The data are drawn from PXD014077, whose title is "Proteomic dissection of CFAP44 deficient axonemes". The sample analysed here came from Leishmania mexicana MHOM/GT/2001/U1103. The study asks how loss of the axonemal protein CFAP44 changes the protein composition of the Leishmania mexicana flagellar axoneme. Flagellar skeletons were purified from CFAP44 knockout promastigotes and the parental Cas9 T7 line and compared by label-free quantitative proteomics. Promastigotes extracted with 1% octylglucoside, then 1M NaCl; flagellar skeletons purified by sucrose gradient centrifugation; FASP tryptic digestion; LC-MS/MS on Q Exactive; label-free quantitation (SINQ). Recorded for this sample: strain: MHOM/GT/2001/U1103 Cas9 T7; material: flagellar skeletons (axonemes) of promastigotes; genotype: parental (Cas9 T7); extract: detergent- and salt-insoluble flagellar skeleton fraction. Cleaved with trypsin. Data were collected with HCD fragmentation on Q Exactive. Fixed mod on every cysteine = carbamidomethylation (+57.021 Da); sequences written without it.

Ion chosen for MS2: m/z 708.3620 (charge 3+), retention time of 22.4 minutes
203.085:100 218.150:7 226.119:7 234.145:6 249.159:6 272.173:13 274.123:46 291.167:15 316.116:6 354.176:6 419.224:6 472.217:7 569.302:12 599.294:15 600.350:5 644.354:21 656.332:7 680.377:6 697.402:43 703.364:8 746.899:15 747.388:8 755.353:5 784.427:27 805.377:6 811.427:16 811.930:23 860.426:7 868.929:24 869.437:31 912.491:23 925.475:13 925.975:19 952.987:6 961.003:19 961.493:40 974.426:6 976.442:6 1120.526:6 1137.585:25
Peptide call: AMALDEARQPQQSPPREAK
Assignment confidence: firm
Mods: none | Elemental formula: C88H147N29O30S | Monoisotopic mass: 2122.0589 Da | Precursor mass error: +2.5 ppm | Backbone bonds with an ion: 11 of 18 | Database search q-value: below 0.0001 | Protein match: Uncharacterized protein (LMXM_03_0880, E9AJX2) | Precursor neutral mass: 2122.064 Da | Order taken from the database: A1-M2, A7-Q9, P10-Q11, P15-E17, A18-K19
Fragment assignments: y2 (218.15) | y5 (600.35) | y6 (697.40) | y7 (784.43) | y8 (912.49) | y10 (1137.59) | y10^2 (569.30) | y13^2 (746.90) | y14^2 (811.43) | y15^2 (868.93) | y16^2 (925.48) | y17^2 (961.00) | b2 (203.09) | b3 (274.12) | y6-NH3 (680.38) | y15-NH3^2 (860.43) | internal QP (226.12) | internal DEA (316.12) | internal QPQ (354.18) | internal DEAR (472.22) | y14^2 iso1 (811.93) | y15^2 iso1 (869.44) | y16^2 iso1 (925.98)